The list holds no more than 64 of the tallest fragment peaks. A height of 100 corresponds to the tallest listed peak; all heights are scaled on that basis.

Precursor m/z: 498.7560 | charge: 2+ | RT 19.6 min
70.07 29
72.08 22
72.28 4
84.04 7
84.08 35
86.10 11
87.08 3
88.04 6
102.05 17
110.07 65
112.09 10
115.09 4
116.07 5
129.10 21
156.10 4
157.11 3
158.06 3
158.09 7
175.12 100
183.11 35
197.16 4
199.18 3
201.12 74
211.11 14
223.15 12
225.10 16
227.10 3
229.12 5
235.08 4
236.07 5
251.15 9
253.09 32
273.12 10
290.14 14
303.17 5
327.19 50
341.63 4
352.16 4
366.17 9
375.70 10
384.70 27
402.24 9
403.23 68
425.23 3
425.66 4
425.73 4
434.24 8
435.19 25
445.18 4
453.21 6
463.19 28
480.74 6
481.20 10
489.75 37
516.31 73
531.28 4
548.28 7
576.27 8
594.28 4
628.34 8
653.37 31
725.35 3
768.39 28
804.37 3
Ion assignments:
ion	m/z
y(1)	175.12
a(2)	201.12
y(4)	516.31
y(3)	403.23
immonium H	110.07
y(5)^2	327.19
parent-H2O^2	489.75
internal-DH	253.09
y(5)	653.37
b(4)-H2O	463.19
y(6)	768.39
y(6)^2	384.70
immonium V	72.08
a(1)	102.05
internal-DH-CO	225.10
y(2)	290.14
b(2)-H2O	211.11
internal-HI-CO	223.15
immonium L/I	86.10
immonium R-NH3	112.09
y(2)-NH3	273.12
y(6)-H2O^2	375.70
b(4)	481.20
internal-HI	251.15
internal-DHI	366.17
b(5)-H2O	576.27
y(7)^2	434.24
y(1)-NH3	158.09
immonium E-H2O	84.04
a(4)	453.21
immonium D	88.04
b(2)	229.12
b(5)	594.28
internal-VDH	352.16
y(7)-H2O^2	425.23
b(7)-H2O	804.37
y(1)-H2O	157.11
Candidate peptides:
* EVDHIIDR (99%)
Chemical formula: C42H69N13O15
Mass error: -6.2 ppm
Intensity explained: 77%
Taxon: Nitrospira moscoviensis
Observed mass: 995.497 Da
Order taken from the database: none

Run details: The sample was prepared from Nitrospira moscoviensis. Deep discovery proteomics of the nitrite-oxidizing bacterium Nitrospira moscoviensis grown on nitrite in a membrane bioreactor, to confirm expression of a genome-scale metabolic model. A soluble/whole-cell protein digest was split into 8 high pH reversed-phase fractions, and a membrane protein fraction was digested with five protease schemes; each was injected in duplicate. The sample: run type: fraction series; strain: M-1; genome: NZ_CP011801.1; material: cells; medium: NOB mineral salts medium with nitrite; setting: membrane bioreactor, steady state; extract: soluble protein fraction, high pH reversed-phase fractionated; fraction: high pH fraction 1. Digestion protease: trypsin. The instrument in this experiment was Q Exactive.